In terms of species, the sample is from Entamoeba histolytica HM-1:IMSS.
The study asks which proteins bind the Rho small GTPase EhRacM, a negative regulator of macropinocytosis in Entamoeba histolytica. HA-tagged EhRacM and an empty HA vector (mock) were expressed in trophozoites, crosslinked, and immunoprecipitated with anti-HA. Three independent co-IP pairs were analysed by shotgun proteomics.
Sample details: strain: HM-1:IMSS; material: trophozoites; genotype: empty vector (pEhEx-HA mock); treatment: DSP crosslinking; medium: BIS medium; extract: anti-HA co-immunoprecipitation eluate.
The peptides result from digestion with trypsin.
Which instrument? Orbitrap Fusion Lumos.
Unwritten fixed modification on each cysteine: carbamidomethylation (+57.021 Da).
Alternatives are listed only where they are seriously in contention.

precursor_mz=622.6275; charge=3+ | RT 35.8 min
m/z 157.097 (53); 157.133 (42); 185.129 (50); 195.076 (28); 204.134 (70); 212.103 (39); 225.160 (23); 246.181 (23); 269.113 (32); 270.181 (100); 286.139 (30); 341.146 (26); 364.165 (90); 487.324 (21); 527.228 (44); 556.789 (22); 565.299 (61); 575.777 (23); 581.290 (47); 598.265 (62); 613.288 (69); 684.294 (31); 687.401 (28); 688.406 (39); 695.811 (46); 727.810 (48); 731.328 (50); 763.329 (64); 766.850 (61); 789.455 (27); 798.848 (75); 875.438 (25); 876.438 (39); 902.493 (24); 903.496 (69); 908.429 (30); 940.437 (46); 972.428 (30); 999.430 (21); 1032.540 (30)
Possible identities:
1. GVIAASSGNHGM(+15.99)AVAYCGK (confidence 0.99)
Theoretical neutral mass: 1864.8560 Da
Mass error: +2.5 ppm
Share of listed intensity explained: 57%
Bonds covered: 10 of 18
Taxon: Entamoeba histolytica
Stretches of unproven order: G1-V2, S7-H10, G11-V14, G18-K19
Peak labels: b(3) (270.181), y(3) (364.165), y(16)^2 (798.848), y(2) (204.134), y(15)^2 (763.329), y(5) (598.265), y(16)-CH4SO^2 (766.850), b(2) (157.097), internal IA (185.129), y(15)-CH4SO^2 (731.328), y(14)^2 (727.810), y(14)-CH4SO^2 (695.811), y(4) (527.228), internal IA-CO (157.133), b(10)-H2O (876.438), y(13)^2 (684.294), y(9) (972.428), y(9)-CH4SO (908.429)
Looks chimeric with: NPENTAEIQVK, charge 2, m/z 621.82; its peaks: b(2) (212.103), y(2) (246.181), b(3) (341.146), y(4) (487.324), y(6) (687.401), y(8) (902.493)